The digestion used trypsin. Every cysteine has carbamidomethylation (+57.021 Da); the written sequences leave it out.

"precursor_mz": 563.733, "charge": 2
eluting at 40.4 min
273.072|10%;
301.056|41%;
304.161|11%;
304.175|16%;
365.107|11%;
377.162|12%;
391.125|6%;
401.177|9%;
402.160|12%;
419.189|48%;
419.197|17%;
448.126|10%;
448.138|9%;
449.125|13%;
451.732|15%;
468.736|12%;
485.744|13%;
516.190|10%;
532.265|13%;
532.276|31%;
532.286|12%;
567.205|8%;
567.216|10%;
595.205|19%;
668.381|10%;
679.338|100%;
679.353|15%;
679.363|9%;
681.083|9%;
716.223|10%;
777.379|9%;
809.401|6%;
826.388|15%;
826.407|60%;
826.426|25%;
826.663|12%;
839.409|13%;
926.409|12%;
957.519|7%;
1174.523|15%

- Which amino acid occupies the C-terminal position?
  It is arginine (R).

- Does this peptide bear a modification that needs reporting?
  Yes, as follows: phosphorylation on Y2.

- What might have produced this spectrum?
  GY[Phospho]FFLDER (almost certain)

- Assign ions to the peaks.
  * 304.161 = y2
* 419.189 = y3
* 532.276 = y4
* 679.338 = y5
* 826.407 = y6
* 301.056 = b2
* 448.126 = b3
* 401.177 = y3-H2O
* 402.160 = y3-NH3